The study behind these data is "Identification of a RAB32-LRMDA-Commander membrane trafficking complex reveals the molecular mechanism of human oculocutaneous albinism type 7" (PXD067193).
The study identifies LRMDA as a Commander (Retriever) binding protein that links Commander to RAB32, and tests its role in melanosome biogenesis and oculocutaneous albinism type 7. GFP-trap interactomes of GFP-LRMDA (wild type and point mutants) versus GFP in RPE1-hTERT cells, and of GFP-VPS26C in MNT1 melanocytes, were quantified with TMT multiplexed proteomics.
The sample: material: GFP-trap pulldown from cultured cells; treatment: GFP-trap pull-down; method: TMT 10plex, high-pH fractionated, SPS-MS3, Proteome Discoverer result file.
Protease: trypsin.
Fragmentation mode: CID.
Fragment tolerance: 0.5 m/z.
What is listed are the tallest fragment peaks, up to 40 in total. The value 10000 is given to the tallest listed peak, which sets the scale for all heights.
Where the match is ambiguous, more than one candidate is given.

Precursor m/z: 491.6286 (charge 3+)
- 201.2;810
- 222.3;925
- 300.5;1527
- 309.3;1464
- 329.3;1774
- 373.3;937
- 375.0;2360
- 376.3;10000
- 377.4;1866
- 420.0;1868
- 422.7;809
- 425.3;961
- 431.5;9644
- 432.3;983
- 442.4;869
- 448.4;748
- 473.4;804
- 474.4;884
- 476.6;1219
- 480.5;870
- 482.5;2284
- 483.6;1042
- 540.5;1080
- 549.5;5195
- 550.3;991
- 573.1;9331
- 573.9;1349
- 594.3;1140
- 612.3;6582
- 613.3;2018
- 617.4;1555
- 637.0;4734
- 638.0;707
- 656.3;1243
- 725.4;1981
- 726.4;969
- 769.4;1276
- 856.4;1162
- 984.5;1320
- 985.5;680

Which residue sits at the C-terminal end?
Lysine, i.e. K.

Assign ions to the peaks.
y1 at 376.3, y3 at 617.4, y3^2 at 309.3, y4^2 at 375.0, y5^2 at 431.5, y8^2 at 573.1, y9^2 at 637.0, b2 at 201.2, b3 at 329.3, b6 at 612.3, b7 at 725.4, b8 at 856.4, b9 at 984.5, b10^2 at 549.5, b6-H2O at 594.3, b10-H2O^2 at 540.5, y1 isotope at 377.4, b6 isotope at 613.3, b7 isotope at 726.4, b9 isotope at 985.5

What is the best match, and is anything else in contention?
SLQPSVLMQLK(tmt) (very high, 99%)

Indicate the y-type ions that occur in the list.
y1, y3, y4, y5, y8 and y9.

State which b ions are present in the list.
b2, b3, b6, b7, b8, b9 and b10.

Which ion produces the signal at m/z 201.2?
The ion b2 accounts for m/z 201.2: the first 2 residues (SL), charge 1+.